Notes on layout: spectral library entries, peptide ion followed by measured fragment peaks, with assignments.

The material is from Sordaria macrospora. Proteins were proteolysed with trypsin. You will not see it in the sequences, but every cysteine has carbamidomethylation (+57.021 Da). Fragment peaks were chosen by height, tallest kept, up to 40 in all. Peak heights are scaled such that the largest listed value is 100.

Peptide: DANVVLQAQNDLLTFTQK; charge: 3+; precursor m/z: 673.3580
147.111, 7 [y(1)]
159.076, 30 [a(2)]
185.165, 9 [internal VL-CO]
186.123, 14 [internal NV-CO]
187.071, 35 [b(2)]
200.103, 15 [internal QA]
213.159, 7 [internal VL]
214.118, 13 [internal NV]
230.077, 8 [internal ND]
230.114, 12 [internal TQ]
242.149, 20 [internal LQ]
258.145, 14 [y(2)-NH3]
275.171, 11 [y(2)]
301.114, 88 [b(3)]
313.186, 18 [internal NVV]
341.219, 7 [internal VLQ]
355.160, 15
372.187, 31 [a(4)]
376.219, 41 [y(3)]
400.182, 74 [b(4)]
429.172, 11 [internal AQND]
454.225, 10
482.224, 12 [b(5)-NH3]
499.250, 39 [b(5)]
523.286, 43 [y(4)]
595.312, 11 [b(6)-NH3]
606.319, 8 [y(5)-H2O]
612.333, 15 [b(6)]
624.335, 100 [y(5)]
670.315, 14
695.361, 13
737.421, 90 [y(6)]
850.505, 33 [y(7)]
965.527, 19 [y(8)]
1079.570, 42 [y(9)]
1191.607, 8
1207.620, 9 [y(10)]
1278.659, 16 [y(11)]
1279.675, 24
1371.704, 8
Confidence in the match: very strong

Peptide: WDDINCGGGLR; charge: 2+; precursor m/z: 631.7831
130.065, 20
132.081, 9
136.076, 4
159.091, 66 [imm. W]
170.060, 24
175.119, 10 [y(1)]
201.123, 6
202.086, 7
214.098, 4
256.109, 2
257.093, 4
285.087, 33
301.791, 4
301.835, 6
302.113, 11 [b(2)]
382.103, 15
400.114, 38
402.246, 5 [y(4)]
417.140, 26 [b(3)]
459.266, 30 [y(5)]
467.193, 3
484.221, 2
485.202, 13
502.227, 3
513.196, 4
599.828, 5
602.271, 3 [y(6)-NH3]
619.297, 36 [y(6)]
623.258, 3
627.236, 3 [b(5)-NH3]
716.314, 14 [y(7)-NH3]
733.341, 100 [y(7)]
734.329, 2
744.308, 9
846.423, 37 [y(8)]
944.425, 6 [y(9)-NH3]
961.454, 61 [y(9)]
1059.446, 5 [y(10)-NH3]
1076.478, 56 [y(10)]
1131.482, 3
Confidence in the match: very strong

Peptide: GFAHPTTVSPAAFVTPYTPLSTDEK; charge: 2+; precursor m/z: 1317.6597
258.146, 7 [y(2)-H2O]
276.157, 8 [y(2)]
385.198, 42 [a(4)]
413.193, 58 [b(4)]
492.231, 8 [y(4)]
514.252, 9 [internal PLSTD]
579.264, 22 [y(5)]
694.330, 7 [b(7)-H2O]
712.346, 6 [b(7)]
771.394, 7 [y(7)-H2O]
783.421, 7 [a(8)]
789.399, 90 [y(7)]
793.397, 13 [b(8)-H2O]
811.408, 31 [b(8)]
880.429, 15 [b(9)-H2O]
890.447, 23 [y(8)]
898.440, 27 [b(9)]
1137.566, 13 [b(12)]
1150.562, 100 [y(10)]
1251.621, 24 [y(11)]
1284.649, 9 [b(13)]
1285.639, 10
1350.675, 12 [y(12)]
1383.706, 19 [b(14)]
1384.697, 19 [b(14) M+1]
1440.741, 9
1466.740, 21 [b(15)-H2O]
1484.757, 37 [b(15)]
1497.746, 16 [y(13)]
1736.878, 29 [y(16)]
1744.862, 8 [b(17)]
1823.924, 13 [y(17)]
1824.899, 33
1827.901, 10 [b(18)-H2O]
1844.945, 6
1845.916, 17 [b(18)]
1922.976, 8 [y(18)]
2024.022, 6 [y(19)]
2125.064, 7 [y(20)]
2222.117, 57 [y(21)]
Confidence in the match: very strong